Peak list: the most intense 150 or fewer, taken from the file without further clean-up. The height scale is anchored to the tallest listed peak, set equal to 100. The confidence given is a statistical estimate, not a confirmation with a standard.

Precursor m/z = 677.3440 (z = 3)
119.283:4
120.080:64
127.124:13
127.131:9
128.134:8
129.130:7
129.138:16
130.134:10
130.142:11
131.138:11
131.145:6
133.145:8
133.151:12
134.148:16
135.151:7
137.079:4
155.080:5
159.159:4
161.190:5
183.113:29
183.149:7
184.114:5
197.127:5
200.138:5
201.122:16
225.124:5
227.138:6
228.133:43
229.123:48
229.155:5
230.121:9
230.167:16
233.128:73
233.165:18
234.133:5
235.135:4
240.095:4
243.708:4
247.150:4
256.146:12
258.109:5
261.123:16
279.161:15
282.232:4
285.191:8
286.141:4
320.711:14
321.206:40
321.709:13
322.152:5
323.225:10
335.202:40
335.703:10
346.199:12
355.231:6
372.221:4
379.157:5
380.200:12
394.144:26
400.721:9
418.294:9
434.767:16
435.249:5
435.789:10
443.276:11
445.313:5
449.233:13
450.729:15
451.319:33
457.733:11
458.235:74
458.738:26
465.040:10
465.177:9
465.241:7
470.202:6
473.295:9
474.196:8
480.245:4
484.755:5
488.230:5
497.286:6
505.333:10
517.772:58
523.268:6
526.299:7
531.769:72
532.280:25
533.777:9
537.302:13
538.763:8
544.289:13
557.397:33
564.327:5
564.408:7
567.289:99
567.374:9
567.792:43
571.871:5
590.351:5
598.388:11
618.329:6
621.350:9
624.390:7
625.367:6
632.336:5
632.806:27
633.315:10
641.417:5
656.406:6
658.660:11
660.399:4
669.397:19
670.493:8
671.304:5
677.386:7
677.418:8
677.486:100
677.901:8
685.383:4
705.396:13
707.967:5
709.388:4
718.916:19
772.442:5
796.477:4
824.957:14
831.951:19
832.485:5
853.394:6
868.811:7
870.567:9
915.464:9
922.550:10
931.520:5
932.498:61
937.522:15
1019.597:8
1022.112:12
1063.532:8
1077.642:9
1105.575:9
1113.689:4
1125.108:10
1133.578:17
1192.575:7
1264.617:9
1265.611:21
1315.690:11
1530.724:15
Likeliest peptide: [TMTpro]-HNIMDFAMPYFIQV, weak
Measured neutral mass: 2029.010 Da
Assigned peaks: b7^2+ = 567.289, b5^2+ = 458.235, b6^2+ = 531.769, F immonium = 120.080, y2-H2O = 228.133, b7^2+ 13C = 567.792, b3^2+ = 335.202, b8^2+ = 632.806, internal MDF = 394.144, b5^2+ 13C = 458.738, b3 = 669.397, b7 = 1133.578, reporter = 134.148, reporter = 129.138, b5-H2O^2+ = 449.233, reporter = 127.124, reporter = 133.151, reporter = 131.138, reporter = 130.142, b3^2+ 13C = 335.703, reporter = 130.134, b5 = 915.464, a7 = 1105.575, b4^2+ = 400.721, reporter = 127.131, internal MDFA = 465.177, b8 = 1264.617, reporter = 128.134, reporter = 133.145, internal NIMD = 474.196, reporter = 129.130, reporter = 135.151, reporter = 131.145

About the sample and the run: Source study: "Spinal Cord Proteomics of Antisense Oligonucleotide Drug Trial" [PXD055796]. The sample derives from Homo sapiens. Protein digestion was performed with trypsin. Measured on Orbitrap Astral (HCD).